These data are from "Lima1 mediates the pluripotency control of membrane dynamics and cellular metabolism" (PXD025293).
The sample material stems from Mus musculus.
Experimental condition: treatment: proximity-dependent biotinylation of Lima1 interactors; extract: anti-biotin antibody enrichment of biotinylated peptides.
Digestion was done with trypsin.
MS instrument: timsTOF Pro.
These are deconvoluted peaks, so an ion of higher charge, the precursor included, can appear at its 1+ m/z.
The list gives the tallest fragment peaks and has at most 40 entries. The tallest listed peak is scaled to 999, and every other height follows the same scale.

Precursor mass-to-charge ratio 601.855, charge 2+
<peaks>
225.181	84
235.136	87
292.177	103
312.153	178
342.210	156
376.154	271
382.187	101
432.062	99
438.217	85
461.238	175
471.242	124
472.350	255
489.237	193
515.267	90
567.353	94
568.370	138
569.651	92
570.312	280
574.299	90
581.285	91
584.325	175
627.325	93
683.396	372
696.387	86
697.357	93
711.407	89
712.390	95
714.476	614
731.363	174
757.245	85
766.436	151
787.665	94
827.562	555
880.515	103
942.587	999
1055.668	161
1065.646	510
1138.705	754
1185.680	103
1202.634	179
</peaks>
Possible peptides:
1. M[Oxidation]LDILEVLLK	0.99
Elemental formula: C55H99N11O16S
Monoisotopic mass: 1201.6992 Da
Cleavages seen: 5 of 9
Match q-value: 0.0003
Taxon: Mus musculus
Measured neutral mass: 1201.695 Da
Cleavage: one end was not made by the enzyme
Ions assigned:
b3-CH4SO: 312.15
b3: 376.15
int(DILE): 471.24
y4: 472.35
b4: 489.24
y6: 714.48
b6: 731.36
b7-CH4SO: 766.44
y7: 827.56
y8: 942.59
y9: 1055.67